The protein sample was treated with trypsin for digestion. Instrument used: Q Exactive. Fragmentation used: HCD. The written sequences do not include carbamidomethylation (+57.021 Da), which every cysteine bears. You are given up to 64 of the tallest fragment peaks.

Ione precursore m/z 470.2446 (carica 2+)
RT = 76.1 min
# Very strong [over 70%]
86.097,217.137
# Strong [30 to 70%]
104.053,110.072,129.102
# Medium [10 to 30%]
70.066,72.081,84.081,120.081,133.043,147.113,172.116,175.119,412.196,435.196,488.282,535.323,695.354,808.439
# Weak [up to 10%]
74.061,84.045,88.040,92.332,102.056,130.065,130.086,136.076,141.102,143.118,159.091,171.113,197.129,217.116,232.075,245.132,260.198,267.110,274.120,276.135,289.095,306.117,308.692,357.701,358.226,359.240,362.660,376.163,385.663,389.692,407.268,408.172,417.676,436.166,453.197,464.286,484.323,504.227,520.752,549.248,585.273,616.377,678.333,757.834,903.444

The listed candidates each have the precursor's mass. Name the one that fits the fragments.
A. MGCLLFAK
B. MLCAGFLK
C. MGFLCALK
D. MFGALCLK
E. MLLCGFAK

B fits best.

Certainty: secure
Annotation:
147.113	y1
260.198	y2
407.268	y3
464.286	y4
535.323	y5
695.354	y6
808.439	y7
245.132	b2
129.102	y1-H2O
130.086	y1-NH3
678.333	y6-NH3
217.137	a2
232.075	int CA
274.120	int LC
276.135	int AGF
289.095	int CAG
436.166	int CAGF
84.081	imm K-NH3
86.097	imm L/I
104.053	imm M
120.081	imm F
133.043	imm C(cam)